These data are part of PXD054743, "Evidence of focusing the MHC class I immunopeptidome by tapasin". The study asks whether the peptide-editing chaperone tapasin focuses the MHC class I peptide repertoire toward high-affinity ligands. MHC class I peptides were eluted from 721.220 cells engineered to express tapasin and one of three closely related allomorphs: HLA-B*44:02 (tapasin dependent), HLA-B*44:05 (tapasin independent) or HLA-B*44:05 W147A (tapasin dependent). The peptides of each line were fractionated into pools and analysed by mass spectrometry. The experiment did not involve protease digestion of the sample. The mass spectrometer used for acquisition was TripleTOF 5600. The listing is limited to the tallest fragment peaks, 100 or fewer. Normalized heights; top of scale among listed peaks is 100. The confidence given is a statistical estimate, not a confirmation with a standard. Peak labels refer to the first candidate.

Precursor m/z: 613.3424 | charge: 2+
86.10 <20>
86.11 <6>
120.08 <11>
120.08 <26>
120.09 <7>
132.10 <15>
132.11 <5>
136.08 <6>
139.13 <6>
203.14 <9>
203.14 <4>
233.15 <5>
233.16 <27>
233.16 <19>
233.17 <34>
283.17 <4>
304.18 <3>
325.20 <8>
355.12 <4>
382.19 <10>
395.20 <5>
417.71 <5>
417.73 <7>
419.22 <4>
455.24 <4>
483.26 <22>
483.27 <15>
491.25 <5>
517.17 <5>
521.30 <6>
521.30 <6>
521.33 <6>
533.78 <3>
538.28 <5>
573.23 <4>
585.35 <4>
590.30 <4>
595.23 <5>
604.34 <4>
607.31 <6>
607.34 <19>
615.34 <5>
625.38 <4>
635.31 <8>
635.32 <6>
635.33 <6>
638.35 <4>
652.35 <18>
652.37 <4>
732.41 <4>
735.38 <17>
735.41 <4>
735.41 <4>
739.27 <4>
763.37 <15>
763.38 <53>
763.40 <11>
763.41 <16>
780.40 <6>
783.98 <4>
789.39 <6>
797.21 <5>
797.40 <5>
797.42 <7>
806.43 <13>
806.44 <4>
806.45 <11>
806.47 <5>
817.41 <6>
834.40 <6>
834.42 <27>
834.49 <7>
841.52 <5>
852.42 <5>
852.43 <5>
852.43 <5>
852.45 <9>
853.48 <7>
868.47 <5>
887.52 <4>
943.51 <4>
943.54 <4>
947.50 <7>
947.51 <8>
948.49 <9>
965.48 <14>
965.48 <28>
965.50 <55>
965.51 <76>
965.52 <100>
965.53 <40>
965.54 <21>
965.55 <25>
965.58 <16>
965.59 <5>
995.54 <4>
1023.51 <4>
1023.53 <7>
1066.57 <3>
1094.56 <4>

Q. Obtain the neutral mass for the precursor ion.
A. Computed: 1224.670 Da. Method: (m/z − 1.00728) × 2.

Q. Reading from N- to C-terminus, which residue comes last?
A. Leucine or isoleucine, symbol L/I.

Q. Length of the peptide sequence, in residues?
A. Its length is 10 residues.

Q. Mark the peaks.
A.
| m/z | ion |
|---|---|
| 86.10 | imm(L/I) |
| 120.08 | imm(F) |
| 132.10 | y1 |
| 136.08 | imm(Y) |
| 203.14 | y2 |
| 233.16 | a2 |
| 325.20 | int(PAR) |
| 483.26 | y8²⁺ |
| 585.35 | b5 |
| 604.34 | p-H2O²⁺ |
| 635.32 | int(PARFY) |
| 732.41 | b6 |
| 763.38 | int(PARFYQ) |
| 780.40 | y6-NH3 |
| 797.42 | y6 |
| 868.47 | y7 |
| 948.49 | y8-NH3 |
| 965.52 | y8 |
| 995.54 | a8 |
| 1023.53 | b8 |
| 1094.56 | b9 |

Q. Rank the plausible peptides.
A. FLPARFYQAL
Confidence: 99%